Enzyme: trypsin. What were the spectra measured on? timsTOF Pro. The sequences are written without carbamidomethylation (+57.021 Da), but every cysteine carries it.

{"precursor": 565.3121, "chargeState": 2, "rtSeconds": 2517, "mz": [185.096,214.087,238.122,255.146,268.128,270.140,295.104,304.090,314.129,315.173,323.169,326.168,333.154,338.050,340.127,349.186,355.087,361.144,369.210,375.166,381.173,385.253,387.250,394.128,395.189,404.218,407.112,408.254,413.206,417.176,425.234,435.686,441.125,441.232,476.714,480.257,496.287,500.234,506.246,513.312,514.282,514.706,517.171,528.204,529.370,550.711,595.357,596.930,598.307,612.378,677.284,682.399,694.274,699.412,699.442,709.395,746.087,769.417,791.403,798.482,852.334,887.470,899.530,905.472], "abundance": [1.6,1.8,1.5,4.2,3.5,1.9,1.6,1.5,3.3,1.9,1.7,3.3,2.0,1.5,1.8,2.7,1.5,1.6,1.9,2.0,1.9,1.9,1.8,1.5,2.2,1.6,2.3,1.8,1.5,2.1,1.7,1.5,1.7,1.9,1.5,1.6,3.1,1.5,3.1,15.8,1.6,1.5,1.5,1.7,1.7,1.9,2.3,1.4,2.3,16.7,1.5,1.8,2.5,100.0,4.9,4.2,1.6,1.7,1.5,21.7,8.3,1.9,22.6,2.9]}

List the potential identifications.
ETTVSVQLPR 99%

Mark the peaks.
385.253: y3 +LPR, 513.312: y4 +Q, 612.378: y5 +V, 699.412: y6 +S, 798.482: y7 +V, 899.530: y8 +T, 255.146: y2-NH3, 496.287: y4-NH3, 595.357: y5-NH3, 314.129: b3-H2O, 413.206: b4-H2O, 500.234: b5-H2O